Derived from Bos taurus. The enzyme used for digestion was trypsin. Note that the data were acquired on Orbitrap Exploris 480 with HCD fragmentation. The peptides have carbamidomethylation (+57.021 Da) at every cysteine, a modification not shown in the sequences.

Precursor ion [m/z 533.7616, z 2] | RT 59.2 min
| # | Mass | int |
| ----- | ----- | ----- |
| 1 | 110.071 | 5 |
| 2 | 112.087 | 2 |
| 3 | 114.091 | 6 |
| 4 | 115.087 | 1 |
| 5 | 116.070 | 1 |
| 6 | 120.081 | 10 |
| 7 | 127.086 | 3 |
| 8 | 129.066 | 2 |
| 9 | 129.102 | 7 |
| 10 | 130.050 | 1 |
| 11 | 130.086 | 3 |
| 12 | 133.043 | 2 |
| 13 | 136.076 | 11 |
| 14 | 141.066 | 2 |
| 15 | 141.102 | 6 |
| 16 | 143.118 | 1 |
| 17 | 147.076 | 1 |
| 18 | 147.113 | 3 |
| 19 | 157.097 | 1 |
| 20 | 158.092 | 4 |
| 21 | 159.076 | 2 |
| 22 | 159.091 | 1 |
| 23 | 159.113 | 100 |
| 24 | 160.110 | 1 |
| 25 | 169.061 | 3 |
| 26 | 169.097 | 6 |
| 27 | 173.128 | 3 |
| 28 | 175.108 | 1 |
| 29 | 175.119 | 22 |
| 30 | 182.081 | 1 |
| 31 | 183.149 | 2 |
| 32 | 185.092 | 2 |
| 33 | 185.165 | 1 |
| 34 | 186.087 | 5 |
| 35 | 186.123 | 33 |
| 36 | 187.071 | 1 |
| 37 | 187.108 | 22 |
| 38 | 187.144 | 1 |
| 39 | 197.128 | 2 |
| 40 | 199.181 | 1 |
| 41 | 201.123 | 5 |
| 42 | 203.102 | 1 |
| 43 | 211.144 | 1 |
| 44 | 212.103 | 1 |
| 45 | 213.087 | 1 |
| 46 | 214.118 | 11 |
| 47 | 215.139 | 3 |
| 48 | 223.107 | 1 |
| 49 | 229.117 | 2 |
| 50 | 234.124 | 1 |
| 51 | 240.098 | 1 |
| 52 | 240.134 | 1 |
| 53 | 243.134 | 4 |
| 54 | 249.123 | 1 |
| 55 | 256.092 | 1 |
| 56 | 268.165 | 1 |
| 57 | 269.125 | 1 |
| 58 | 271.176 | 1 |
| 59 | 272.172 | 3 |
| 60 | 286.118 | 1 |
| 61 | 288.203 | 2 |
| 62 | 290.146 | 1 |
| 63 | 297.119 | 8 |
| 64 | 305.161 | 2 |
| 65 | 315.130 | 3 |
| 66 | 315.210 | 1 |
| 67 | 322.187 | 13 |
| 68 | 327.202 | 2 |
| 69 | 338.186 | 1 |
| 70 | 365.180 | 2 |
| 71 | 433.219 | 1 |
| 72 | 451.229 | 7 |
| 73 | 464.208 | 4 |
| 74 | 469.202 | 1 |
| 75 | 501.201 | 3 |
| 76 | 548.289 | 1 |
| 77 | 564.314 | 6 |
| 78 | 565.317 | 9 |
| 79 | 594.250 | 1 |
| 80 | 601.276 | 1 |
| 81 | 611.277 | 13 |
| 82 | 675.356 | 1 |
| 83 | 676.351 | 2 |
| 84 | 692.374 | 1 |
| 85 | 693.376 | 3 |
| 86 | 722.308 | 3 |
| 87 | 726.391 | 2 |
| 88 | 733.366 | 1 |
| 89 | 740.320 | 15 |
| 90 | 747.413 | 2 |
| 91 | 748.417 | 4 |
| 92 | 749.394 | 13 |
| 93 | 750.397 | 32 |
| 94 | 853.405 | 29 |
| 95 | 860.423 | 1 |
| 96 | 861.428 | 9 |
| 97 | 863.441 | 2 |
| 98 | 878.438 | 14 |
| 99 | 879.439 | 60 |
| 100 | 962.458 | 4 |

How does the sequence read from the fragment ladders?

The precursor's neutral mass is 1065.509 Da, given m/z 533.7616 and charge 2+.

In the y series, reading runs from the C-terminus and begins at water plus a proton (19.018):
y1 175.119: +156.101 = R
y2 290.146: +115.027 = D
y4 464.208: +174.062 = tentatively S + S
y5 611.277: +147.069 = F
y6 740.320: +129.043 = E
y7 853.405: +113.085 = L/I
Delta mass, final y ion to intact peptide (MH+): 213.11 = maybe G + R, or N + V; order not shown

Beginning at a proton (1.007), read the b ions from the N-terminus:
b2 214.118: +213.111 = maybe G + R, or N + V; order not shown
b3 327.202: +113.084 = L/I

These singly charged ions give only part of the sequence: <gap 213.111>LEF<gap 174.062>DR. Leu and Ile weigh the same, so both are written L.

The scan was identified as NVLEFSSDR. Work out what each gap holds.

Gap 213.111 -> NV (213.111)
Gap 174.062 -> SS (174.064)
Whole peptide: calculated 1065.509 Da, measured 1065.509.

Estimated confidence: 99%
Fragment annotation: [(175.12, "y1"), (290.15, "y2"), (464.21, "y4"), (611.28, "y5"), (740.32, "y6"), (853.41, "y7"), (214.12, "b2"), (327.20, "b3"), (158.09, "y1-NH3"), (594.25, "y5-NH3"), (722.31, "y6-H2O"), (186.12, "a2"), (112.09, "imm(R-NH3)"), (120.08, "imm(F)")]